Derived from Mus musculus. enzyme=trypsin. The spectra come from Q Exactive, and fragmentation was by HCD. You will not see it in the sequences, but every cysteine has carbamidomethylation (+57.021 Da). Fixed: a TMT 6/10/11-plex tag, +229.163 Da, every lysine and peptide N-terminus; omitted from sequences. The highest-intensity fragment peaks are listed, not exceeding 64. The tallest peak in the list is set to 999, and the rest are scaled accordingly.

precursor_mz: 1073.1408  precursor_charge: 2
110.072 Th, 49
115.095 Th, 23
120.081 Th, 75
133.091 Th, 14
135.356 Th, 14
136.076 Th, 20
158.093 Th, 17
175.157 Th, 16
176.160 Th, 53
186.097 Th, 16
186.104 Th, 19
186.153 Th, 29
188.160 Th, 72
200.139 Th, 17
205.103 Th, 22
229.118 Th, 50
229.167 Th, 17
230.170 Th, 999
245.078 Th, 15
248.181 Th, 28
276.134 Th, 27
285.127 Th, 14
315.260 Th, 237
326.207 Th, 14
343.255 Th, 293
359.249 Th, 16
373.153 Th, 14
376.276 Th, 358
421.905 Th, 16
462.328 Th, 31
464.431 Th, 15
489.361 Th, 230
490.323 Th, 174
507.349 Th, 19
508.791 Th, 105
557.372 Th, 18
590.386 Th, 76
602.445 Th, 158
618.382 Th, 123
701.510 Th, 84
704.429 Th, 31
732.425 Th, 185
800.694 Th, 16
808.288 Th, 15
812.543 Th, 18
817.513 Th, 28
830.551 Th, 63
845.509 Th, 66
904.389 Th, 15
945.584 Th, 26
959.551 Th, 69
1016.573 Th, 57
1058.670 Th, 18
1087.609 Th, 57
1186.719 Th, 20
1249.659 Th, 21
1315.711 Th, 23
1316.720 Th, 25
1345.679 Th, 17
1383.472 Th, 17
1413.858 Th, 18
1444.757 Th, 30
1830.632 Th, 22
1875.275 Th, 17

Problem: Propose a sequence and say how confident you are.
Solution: IFQNLNGALDEVILK - confident, 99%

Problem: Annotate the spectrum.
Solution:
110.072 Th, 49 ?
115.095 Th, 23 ?
120.081 Th, 75 immonium F
133.091 Th, 14 ?
135.356 Th, 14 ?
136.076 Th, 20 ?
158.093 Th, 17 ?
175.157 Th, 16 ?
176.160 Th, 53 ?
186.097 Th, 16 ?
186.104 Th, 19 ?
186.153 Th, 29 ?
188.160 Th, 72 ?
200.139 Th, 17 ?
205.103 Th, 22 ?
229.118 Th, 50 internal LD
229.167 Th, 17 ?
230.170 Th, 999 whole tag
245.078 Th, 15 internal DE
248.181 Th, 28 ?
276.134 Th, 27 internal FQ
285.127 Th, 14 ?
315.260 Th, 237 a1
326.207 Th, 14 ?
343.255 Th, 293 b1
359.249 Th, 16 y1-NH3
373.153 Th, 14 ?
376.276 Th, 358 y1
421.905 Th, 16 ?
462.328 Th, 31 a2
464.431 Th, 15 ?
489.361 Th, 230 y2
490.323 Th, 174 b2
507.349 Th, 19 ?
508.791 Th, 105 ?
557.372 Th, 18 ?
590.386 Th, 76 a3
602.445 Th, 158 y3
618.382 Th, 123 b3
701.510 Th, 84 y4
704.429 Th, 31 a4
732.425 Th, 185 b4
800.694 Th, 16 ?
808.288 Th, 15 ?
812.543 Th, 18 y5-H2O
817.513 Th, 28 a5
830.551 Th, 63 y5
845.509 Th, 66 b5
904.389 Th, 15 ?
945.584 Th, 26 y6
959.551 Th, 69 b6
1016.573 Th, 57 b7
1058.670 Th, 18 y7
1087.609 Th, 57 b8
1186.719 Th, 20 y9
1249.659 Th, 21 ?
1315.711 Th, 23 b10
1316.720 Th, 25 b10 iso1
1345.679 Th, 17 ?
1383.472 Th, 17 ?
1413.858 Th, 18 y11
1444.757 Th, 30 b11
1830.632 Th, 22 ?
1875.275 Th, 17 ?

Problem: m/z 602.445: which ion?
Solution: For m/z 602.445, the assignment is y3: the last 3 residues (ILK), charge 1+.

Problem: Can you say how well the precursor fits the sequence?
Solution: The theoretical value, m/z 1073.1378, yields a relative error of +2.8 ppm.